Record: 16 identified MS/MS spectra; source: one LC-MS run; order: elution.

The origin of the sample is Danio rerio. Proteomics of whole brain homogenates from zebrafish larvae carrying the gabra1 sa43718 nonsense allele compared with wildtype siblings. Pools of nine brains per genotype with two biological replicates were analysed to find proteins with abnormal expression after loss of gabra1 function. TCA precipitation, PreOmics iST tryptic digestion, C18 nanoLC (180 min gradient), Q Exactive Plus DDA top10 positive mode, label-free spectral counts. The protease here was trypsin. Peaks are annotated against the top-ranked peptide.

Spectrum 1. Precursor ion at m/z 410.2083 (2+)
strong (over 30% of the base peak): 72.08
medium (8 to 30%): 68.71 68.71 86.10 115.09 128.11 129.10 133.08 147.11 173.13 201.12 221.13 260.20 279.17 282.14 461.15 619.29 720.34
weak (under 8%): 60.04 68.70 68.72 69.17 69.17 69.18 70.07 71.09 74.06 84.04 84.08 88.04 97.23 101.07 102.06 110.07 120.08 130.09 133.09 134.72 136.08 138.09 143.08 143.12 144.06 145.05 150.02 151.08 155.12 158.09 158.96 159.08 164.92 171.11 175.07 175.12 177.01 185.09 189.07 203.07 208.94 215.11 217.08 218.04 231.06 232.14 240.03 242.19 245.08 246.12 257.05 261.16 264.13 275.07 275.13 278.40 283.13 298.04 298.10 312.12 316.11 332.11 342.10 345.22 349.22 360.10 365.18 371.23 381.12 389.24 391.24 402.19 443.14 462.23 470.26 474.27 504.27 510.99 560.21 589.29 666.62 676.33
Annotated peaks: y1 (147.11), y2 (260.20), y3 (389.24), y4 (504.27), y5 (619.29), y6 (720.34), b2 (201.12), y1-H2O (129.10), y1-NH3 (130.09), y2-H2O (242.19), y3-H2O (371.23), a2 (173.13), int. TDD (332.11), int. DDE-H2O (342.10), int. DDE (360.10), int. TDDE (461.15), V immonium (72.08), T immonium (74.06), E-H2O immonium (84.04), K-NH3 immonium (84.08), L/I immonium (86.10), D immonium (88.04), E immonium (102.06)
Sequence: VTDDEIK
P(correct): 99%

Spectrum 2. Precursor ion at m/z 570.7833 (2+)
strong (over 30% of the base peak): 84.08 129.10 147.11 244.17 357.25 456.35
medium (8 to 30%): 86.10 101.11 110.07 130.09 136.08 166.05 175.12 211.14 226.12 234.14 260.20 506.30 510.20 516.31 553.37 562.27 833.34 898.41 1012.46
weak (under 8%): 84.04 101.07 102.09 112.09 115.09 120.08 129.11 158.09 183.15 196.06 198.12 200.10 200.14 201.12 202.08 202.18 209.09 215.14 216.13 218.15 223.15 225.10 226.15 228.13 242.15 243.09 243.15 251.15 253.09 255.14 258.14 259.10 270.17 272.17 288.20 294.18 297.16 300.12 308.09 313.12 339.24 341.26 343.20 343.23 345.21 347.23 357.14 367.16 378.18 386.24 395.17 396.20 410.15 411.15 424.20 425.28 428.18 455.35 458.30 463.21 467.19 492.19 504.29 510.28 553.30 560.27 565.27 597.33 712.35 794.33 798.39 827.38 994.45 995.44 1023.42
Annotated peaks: y1 (147.11), y2 (234.14), y3 (347.23), y5 (597.33), y6 (712.35), y7 (827.38), y8 (898.41), y9 (1012.46), b2 (243.15), b7 (794.33), b9 (994.45), y1-H2O (129.10), y1-NH3 (130.09), y2-H2O (216.13), y9-NH3 (995.44), b2-NH3 (226.12), b3-NH3 (297.16), a1 (101.11), precursor-NH3++ (562.27), K-NH3 immonium (84.08), L/I immonium (86.10), Y immonium (136.08)
Sequence: KNADDSYLSK
P(correct): 99%

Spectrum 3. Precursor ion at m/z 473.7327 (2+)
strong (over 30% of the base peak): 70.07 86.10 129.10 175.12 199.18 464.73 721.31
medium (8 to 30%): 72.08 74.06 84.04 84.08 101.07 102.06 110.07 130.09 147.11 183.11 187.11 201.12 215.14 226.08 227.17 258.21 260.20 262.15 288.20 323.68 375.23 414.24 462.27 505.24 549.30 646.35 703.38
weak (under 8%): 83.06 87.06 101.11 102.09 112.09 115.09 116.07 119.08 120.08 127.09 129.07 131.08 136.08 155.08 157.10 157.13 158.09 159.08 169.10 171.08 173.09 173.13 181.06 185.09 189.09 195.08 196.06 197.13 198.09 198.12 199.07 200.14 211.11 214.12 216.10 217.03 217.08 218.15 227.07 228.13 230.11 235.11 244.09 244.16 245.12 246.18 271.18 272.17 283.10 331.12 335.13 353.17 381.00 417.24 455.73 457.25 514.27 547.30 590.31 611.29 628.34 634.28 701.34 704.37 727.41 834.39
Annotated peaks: y1 (175.12), y2 (262.15), y3 (375.23), y4 (462.27), y5 (549.30), y6 (646.35), y6++ (323.68), y7 (703.38), b2 (244.09), y1-NH3 (158.09), y2-NH3 (245.12), y6-H2O (628.34), b2-H2O (226.08), b2-NH3 (227.07), b3-H2O (283.10), a1 (101.07), a2 (216.10), precursor-H2O++ (464.73), P immonium (70.07), Q-NH3 immonium (84.04), L/I immonium (86.10), R-NH3 immonium (112.09)
Sequence: QDGPSSLSR
P(correct): 99%
Apparently also in the isolation window: LLSESNER (2+, m/z 474.24): b2 (227.17), y4 (505.24), y5 (634.28), y6 (721.31), y7 (834.39)

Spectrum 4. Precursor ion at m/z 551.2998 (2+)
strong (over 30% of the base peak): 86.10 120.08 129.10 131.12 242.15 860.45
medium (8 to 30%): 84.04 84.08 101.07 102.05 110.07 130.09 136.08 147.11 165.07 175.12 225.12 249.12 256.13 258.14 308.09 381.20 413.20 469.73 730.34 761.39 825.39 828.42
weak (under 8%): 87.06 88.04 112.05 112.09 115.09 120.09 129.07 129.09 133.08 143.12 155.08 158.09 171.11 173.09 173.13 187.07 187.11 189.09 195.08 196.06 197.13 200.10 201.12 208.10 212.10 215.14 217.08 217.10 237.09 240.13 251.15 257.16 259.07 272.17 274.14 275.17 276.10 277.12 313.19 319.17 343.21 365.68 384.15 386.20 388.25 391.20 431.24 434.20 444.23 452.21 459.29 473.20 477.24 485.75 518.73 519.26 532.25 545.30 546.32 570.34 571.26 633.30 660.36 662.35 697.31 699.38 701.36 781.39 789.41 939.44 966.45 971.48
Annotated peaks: y1 (147.11), y2 (275.17), y3 (388.25), y4 (459.29), y5 (546.32), y6 (660.36), y7 (789.41), y8 (860.45), b2 (242.15), b3 (313.19), y1-H2O (129.10), y1-NH3 (130.09), y2-H2O (257.16), y2-NH3 (258.14), y7-H2O++ (386.20), y9-NH3 (971.48), y9-H2O++ (485.75), b2-NH3 (225.12), b7-NH3 (697.31), E-H2O immonium (84.04), K-NH3 immonium (84.08), L/I immonium (86.10), N immonium (87.06), Q immonium (101.07), E immonium (102.05)
Sequence: LQAENSALQK
P(correct): 99%
Apparently also in the isolation window: M(ox)QEENLAPR (2+, m/z 552.26): y1 (175.12), y2 (272.17), b2 (276.10), y3 (343.21), y5 (570.34), y6 (699.38), y7 (828.42)

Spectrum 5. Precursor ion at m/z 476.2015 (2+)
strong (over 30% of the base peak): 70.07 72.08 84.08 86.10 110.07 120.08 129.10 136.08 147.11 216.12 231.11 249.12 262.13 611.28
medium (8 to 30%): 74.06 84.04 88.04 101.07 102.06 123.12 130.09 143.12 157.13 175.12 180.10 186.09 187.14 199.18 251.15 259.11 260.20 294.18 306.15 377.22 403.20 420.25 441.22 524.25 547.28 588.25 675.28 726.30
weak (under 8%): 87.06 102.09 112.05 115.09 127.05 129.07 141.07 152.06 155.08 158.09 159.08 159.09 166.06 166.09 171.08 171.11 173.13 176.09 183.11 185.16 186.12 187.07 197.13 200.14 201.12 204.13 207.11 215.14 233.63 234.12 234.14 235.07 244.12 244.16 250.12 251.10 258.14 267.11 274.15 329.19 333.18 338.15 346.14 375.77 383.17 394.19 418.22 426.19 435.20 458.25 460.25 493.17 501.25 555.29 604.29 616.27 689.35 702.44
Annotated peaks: y1 (147.11), y2 (294.18), y3 (441.22), y4 (588.25), y5 (675.28), y5++ (338.15), y1-H2O (129.10), y1-NH3 (130.09), y3-CH4SO (377.22), y4-CH4SO (524.25), y5-CH4SO (611.28), y5-CH4SO++ (306.15), b2-H2O (259.11), b3-H2O (346.14), b4-H2O (493.17), a1 (102.06), a2 (249.12), E-H2O immonium (84.04), K-NH3 immonium (84.08), F immonium (120.08)
Sequence: EFSM(ox)M(ox)FK
P(correct): 99%

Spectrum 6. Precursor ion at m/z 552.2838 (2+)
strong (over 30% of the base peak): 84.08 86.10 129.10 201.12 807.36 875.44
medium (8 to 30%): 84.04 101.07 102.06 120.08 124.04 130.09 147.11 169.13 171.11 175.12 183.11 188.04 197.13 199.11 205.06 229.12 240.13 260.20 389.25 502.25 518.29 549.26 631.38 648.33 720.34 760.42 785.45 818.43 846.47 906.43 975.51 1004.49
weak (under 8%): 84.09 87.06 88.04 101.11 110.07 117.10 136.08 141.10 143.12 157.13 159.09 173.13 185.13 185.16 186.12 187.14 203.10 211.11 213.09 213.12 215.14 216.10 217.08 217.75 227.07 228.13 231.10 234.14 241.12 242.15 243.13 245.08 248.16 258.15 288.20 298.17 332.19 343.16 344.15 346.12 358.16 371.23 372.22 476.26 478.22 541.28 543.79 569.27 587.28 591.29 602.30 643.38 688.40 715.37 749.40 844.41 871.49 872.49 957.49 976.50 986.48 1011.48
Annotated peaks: y1 (175.12), y2 (288.20), y3 (389.25), y4 (518.29), y5 (631.38), y6 (760.42), y7 (875.44), y8 (1004.49), b2 (229.12), b3 (344.15), y3-NH3 (372.22), y8-H2O (986.48), b2-H2O (211.11), a2 (201.12), int. DEI (358.16), E-H2O immonium (84.04), L/I immonium (86.10), D immonium (88.04), E immonium (102.06)
Sequence: VEDEIETLR
P(correct): 99%
Apparently also in the isolation window: KEGTWIELK (2+, m/z 552.31): y1 (147.11), b2 (258.15), y2 (260.20), y5 (688.40), b7 (844.41), y7 (846.47), y8 (975.51)

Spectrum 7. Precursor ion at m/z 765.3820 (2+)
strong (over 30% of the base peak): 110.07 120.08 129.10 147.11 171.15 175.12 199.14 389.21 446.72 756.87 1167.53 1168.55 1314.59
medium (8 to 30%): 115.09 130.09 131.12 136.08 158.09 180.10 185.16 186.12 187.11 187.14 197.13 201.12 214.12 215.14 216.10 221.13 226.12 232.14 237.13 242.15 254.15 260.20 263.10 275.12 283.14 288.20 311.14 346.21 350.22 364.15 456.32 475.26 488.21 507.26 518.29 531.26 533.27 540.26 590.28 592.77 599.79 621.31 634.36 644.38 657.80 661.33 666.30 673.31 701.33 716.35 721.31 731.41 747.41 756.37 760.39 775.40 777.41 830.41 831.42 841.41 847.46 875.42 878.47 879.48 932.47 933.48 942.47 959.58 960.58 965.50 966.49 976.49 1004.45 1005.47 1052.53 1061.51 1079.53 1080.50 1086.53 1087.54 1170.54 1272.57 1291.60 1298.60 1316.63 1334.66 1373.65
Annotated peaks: y1 (175.12), y2 (232.14), y4 (507.26), y5 (621.31), y6 (777.41), y6++ (389.21), y7++ (446.72), y9++ (592.77), y10++ (666.30), b2 (199.14), b3 (346.21), b9 (1170.54), b10 (1298.60), y1-NH3 (158.09), y7-NH3 (875.42), y8-NH3 (1004.45), y9-NH3 (1167.53), y10-NH3 (1314.59), y10-NH3++ (657.80), b8-H2O (1005.47), a2 (171.15), precursor-H2O++ (756.37), precursor-NH3++ (756.87), F immonium (120.08), Y immonium (136.08)
Sequence: VVFYEDRNFQGR
P(correct): 99%
Apparently also in the isolation window: LTFDSSFSPNTGKK (2+, m/z 764.88): y1 (147.11), b2 (215.14), y7 (731.41), y8 (878.47), y9 (965.50), y10 (1052.53)

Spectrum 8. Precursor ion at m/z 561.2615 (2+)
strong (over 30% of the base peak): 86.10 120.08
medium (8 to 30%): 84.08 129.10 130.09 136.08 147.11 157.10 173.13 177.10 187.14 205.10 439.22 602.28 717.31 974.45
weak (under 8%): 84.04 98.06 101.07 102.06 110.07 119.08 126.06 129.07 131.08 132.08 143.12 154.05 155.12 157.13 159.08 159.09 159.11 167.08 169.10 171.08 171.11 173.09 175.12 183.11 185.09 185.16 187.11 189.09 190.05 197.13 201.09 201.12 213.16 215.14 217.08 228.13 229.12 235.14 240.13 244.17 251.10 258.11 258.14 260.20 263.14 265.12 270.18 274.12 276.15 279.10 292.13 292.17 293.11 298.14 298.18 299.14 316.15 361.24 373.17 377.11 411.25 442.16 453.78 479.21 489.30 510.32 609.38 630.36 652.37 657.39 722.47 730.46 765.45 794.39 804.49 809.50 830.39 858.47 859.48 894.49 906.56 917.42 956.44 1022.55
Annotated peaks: y1 (147.11), y2 (276.15), y3 (439.22), y4 (602.28), y5 (717.31), y6 (830.39), y7 (917.42), y8 (974.45), b2 (205.10), b3 (292.13), y1-H2O (129.10), y1-NH3 (130.09), y2-H2O (258.14), y8-H2O (956.44), y8-NH3++ (479.21), b3-H2O (274.12), a2 (177.10), int. SI-CO (173.13), int. SI-H2O (183.11), int. SI (201.12), int. ID (229.12), int. DY-CO (251.10), int. YE-CO (265.12), int. DY (279.10), int. YE (293.11), int. SID-H2O (298.14), int. SID (316.15), int. GSID (373.17), int. DYY (442.16), E-H2O immonium (84.04), K-NH3 immonium (84.08), L/I immonium (86.10), E immonium (102.06), F immonium (120.08), Y immonium (136.08)
Sequence: FGSIDYYEK
P(correct): 99%
Apparently also in the isolation window: TLPSLVVHVR (2+, m/z 560.85): y1 (175.12), b2 (215.14), y3 (411.25), y4 (510.32), y5 (609.38), y6 (722.47), y7 (809.50)

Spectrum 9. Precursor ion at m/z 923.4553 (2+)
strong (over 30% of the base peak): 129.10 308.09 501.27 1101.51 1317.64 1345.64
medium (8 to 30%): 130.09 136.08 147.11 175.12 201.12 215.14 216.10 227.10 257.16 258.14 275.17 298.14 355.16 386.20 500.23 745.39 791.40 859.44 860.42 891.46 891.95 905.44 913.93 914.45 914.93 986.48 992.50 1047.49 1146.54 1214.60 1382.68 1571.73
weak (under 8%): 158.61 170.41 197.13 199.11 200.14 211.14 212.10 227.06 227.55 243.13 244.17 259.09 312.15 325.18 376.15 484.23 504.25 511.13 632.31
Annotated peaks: y1 (147.11), y2 (275.17), y4 (501.27), y5 (632.31), y6 (745.39), y7 (860.42), b9 (986.48), b10 (1101.51), b11 (1214.60), b12 (1345.64), b14 (1571.73), y1-H2O (129.10), y1-NH3 (130.09), y2-H2O (257.16), y2-NH3 (258.14), y3-H2O (386.20), y4-NH3 (484.23), a12 (1317.64), precursor-H2O++ (914.45), precursor-NH3++ (914.93), int. PE-CO (199.11), int. SI (201.12), int. LE-CO (215.14), int. QS (216.10), int. PE (227.10), int. LE (243.13), int. PEQ (355.16)
Sequence: RLESGQSIDDLMPEQK
P(correct): 90%

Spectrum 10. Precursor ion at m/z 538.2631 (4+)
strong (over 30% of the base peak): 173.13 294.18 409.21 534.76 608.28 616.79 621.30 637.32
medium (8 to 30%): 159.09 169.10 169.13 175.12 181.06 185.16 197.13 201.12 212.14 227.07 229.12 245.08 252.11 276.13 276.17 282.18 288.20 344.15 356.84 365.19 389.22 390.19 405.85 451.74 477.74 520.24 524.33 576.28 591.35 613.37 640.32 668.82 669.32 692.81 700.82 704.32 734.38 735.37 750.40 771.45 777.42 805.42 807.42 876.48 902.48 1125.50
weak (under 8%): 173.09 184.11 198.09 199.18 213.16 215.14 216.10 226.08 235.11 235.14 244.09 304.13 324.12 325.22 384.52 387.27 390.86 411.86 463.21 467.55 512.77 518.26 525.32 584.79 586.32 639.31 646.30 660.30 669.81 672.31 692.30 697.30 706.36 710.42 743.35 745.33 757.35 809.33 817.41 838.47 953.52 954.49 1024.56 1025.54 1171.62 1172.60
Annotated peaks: y2 (294.18), y3 (409.21), y5 (637.32), y6 (750.40), y7 (807.42), b2 (276.13), b3 (389.22), b4 (518.26), b6 (704.32), b7 (817.41), b8++ (477.74), b9++ (534.76), b9+++ (356.84), b10++ (608.28), b10+++ (405.85), b11++ (672.31), b12++ (700.82), b12+++ (467.55), y4-H2O (520.24), b2-CH4SO (212.14), int. VED (344.15), int. LHN (365.19)
Sequence: M(ox)KLEADLHNM(ox)QGLVEDFK
P(correct): 99%

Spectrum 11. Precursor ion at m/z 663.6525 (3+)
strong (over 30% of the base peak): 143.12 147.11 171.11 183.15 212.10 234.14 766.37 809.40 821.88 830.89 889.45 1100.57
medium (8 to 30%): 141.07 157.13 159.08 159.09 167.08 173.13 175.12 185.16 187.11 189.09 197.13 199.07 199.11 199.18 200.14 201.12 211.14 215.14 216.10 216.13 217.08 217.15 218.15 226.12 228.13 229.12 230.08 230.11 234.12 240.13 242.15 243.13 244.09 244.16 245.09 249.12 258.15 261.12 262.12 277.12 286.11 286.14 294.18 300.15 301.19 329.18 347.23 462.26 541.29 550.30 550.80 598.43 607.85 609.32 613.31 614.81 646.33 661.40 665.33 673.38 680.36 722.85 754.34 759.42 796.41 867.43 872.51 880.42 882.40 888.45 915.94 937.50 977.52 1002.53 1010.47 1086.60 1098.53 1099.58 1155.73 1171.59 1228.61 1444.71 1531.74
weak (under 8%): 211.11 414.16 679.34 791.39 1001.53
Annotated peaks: y1 (147.11), y2 (234.14), y3 (347.23), y4 (462.26), y5 (609.32), y6 (680.36), y7 (809.40), y8 (937.50), y9 (1100.57), y9++ (550.80), y10 (1171.59), y11 (1228.61), y11++ (614.81), y12++ (679.34), y13 (1444.71), y13++ (722.85), y14 (1531.74), y14++ (766.37), y15++ (830.89), y16++ (880.42), y17++ (915.94), b2 (159.08), b3 (230.11), b4 (329.18), y2-H2O (216.13), y7-H2O (791.39), b2-H2O (141.07), b3-H2O (212.10), a4 (301.19), int. AV-CO (143.12), int. AV (171.11), int. IS-CO (173.13), int. ES-CO (189.09), int. ES-H2O (199.07), int. IS (201.12), int. VE-H2O (211.11), int. ES (217.08), int. VE (229.12), int. KE-H2O (240.13), int. KE (258.15), int. AVE (300.15)
Sequence: ASAVESSEGAYKEAFDISK
P(correct): 99%

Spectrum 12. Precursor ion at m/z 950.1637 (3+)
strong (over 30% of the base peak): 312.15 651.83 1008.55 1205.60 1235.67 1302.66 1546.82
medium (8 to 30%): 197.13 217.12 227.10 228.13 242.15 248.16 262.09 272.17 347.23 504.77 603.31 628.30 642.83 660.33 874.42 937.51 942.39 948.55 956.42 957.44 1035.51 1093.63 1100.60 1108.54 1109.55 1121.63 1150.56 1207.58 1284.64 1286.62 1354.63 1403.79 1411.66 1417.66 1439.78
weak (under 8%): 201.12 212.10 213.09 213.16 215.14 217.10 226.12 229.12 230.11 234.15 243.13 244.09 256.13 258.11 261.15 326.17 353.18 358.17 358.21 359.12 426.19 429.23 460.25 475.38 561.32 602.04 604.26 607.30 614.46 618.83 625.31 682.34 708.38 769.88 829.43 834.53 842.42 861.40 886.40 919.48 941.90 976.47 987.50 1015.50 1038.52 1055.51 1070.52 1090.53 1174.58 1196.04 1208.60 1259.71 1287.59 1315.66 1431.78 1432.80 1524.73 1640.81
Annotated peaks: y2 (248.16), y3 (347.23), y5 (625.31), y10 (1108.54), y11 (1205.60), y11++ (603.31), y12 (1302.66), y12++ (651.83), y13 (1417.66), b6 (628.30), b9 (937.51), b10 (1008.55), b10++ (504.77), b11 (1121.63), b11++ (561.32), b12 (1235.67), b14 (1431.78), b15 (1546.82), y5-H2O (607.30), y10-H2O (1090.53), y12-H2O (1284.64), y12-H2O++ (642.83), b9-H2O++ (460.25), a11 (1093.63), a14 (1403.79), int. PV (197.13), int. VT (201.12), int. NP (212.10), int. DP (213.09), int. VL (213.16), int. EP (227.10), int. LN (228.13), int. EV (229.12), int. PGT (256.13), int. PVD (312.15), int. PEV (326.17), int. PPGT (353.18), int. NPVD (426.19), int. PEVYD (604.26), y10 iso1 (1109.55)
Sequence: ASEPSRPVLALNPVDPPGTPEVYDVTK
P(correct): 90%

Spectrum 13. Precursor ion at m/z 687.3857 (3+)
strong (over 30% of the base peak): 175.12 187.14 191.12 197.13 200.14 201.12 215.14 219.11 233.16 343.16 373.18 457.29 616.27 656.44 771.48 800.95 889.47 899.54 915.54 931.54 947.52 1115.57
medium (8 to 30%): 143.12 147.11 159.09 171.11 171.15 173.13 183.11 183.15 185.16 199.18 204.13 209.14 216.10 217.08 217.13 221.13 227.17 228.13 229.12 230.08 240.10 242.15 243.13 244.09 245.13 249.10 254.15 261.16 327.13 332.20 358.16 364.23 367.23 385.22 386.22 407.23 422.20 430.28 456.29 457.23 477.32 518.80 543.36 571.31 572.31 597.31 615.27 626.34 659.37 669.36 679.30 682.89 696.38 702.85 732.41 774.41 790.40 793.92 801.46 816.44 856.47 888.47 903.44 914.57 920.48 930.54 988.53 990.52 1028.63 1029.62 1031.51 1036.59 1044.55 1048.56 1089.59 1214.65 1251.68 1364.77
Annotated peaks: y1 (175.12), y4 (430.28), y5 (543.36), y6 (656.44), y7 (771.48), y8 (899.54), y9 (1036.59), y9++ (518.80), y11 (1251.68), y11++ (626.34), y12 (1364.77), y12++ (682.89), y13++ (732.41), y14++ (800.95), b2 (219.11), b3 (332.20), b5 (597.31), b6 (696.38), b12++ (702.85), y15-NH3++ (856.47), b10-H2O++ (572.31), a2 (191.12)
Sequence: AFLQHVISQHQDLLAAIR
P(correct): 99%

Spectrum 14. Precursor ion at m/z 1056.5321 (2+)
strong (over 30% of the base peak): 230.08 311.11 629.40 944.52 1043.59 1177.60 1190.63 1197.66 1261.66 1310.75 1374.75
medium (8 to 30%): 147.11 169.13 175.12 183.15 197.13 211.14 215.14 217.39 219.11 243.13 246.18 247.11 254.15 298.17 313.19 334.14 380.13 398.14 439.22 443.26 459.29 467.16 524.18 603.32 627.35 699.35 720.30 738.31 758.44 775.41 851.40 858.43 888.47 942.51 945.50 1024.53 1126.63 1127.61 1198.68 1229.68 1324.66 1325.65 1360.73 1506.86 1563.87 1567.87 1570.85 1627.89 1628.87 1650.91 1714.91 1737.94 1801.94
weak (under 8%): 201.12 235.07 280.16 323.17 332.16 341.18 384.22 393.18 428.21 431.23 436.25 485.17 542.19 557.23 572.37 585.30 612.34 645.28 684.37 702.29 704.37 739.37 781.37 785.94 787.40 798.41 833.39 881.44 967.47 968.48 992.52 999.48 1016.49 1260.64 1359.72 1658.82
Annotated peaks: y1 (147.11), y2 (246.18), y4 (459.29), y5 (572.37), y6 (629.40), y7 (758.44), y8 (944.52), y9 (1043.59), y10 (1190.63), y11 (1261.66), y12 (1374.75), y14 (1570.85), y14++ (785.94), y15 (1627.89), y16 (1714.91), y17 (1801.94), b2 (311.11), b3 (398.14), b4 (485.17), b5 (542.19), b7 (738.31), b8 (851.40), y10-CH4SO (1126.63), y11-CH4SO (1197.66), y12-CH4SO (1310.75), y14-CH4SO (1506.86), b2-CH4SO (247.11), b3-CH4SO (334.14), b3-H2O (380.13), b4-H2O (467.16), b5-H2O (524.18), b7-H2O (720.30), b8-CH4SO (787.40), b8-H2O (833.39), b9-CH4SO (858.43), precursor-CH4SO++ (1024.53), int. GPV (254.15), int. NVV (313.19), int. LAM(ox) (332.16), int. SGPV (341.18), int. GLNV (384.22), int. VLAM(ox) (431.23)
Sequence: YM(ox)SSGPVLAM(ox)VWEGLNVVK
P(correct): 99%

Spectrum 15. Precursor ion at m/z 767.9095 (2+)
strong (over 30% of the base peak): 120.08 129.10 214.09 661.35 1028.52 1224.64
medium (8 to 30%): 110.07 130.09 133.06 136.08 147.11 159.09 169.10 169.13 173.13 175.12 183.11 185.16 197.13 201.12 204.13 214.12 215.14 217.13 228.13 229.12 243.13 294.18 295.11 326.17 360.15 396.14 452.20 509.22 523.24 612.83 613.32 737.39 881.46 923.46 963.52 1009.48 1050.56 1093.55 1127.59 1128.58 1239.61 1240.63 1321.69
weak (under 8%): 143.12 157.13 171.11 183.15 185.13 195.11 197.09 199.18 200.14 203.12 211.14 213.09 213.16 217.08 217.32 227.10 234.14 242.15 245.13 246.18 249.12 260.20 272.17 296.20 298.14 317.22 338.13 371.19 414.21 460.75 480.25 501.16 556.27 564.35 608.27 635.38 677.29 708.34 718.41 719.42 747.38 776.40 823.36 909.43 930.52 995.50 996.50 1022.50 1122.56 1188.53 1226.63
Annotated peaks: y1 (175.12), y4 (564.35), y5 (635.38), y7 (881.46), y8 (1028.52), y9 (1127.59), y10 (1224.64), y10++ (612.83), y11 (1321.69), y11++ (661.35), b2 (214.12), b2-NH3 (197.09), int. PPV (294.18), int. PPVFD (556.27), F immonium (120.08), Y immonium (136.08), y10++ iso1 (613.32)
Sequence: VNPPVFDMALYLR
P(correct): 99%

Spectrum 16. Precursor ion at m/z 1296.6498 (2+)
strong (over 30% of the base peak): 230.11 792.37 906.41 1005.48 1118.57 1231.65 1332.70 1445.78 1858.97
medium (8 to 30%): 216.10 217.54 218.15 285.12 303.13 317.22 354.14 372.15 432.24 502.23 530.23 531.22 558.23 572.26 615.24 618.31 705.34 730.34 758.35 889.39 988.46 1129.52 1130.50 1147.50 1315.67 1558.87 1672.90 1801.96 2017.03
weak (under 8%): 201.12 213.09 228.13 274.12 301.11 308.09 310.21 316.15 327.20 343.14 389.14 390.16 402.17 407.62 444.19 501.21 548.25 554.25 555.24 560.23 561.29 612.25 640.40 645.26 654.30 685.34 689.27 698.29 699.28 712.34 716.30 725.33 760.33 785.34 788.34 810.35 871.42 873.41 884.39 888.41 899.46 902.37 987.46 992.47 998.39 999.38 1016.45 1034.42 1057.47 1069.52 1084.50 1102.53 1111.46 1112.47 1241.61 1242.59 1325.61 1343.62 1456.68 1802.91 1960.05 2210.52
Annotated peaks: y2 (218.15), y3 (317.22), y4 (432.24), y5 (561.29), y6 (618.31), y7 (705.34), y8 (792.37), y9 (906.41), y10 (1005.48), y11 (1118.57), y12 (1231.65), y13 (1332.70), y14 (1445.78), y15 (1558.87), y16 (1672.90), y17 (1801.96), y18 (1858.97), y20 (2017.03), b2 (216.10), b3 (303.13), b4 (390.16), b10 (1034.42), b11 (1147.50), y2-NH3 (201.12), y9-NH3 (889.39), y10-H2O (987.46), y10-NH3 (988.46), y13-NH3 (1315.67), b3-H2O (285.12), b4-H2O (372.15), b5-H2O (558.23), b7-H2O (716.30), b9-H2O (902.37), b13-H2O (1343.62), int. NI (228.13), int. SW (274.12), int. GEN (301.11)
Sequence: SQSSWGTGENILTLLVNSSGEDVAK
P(correct): 99%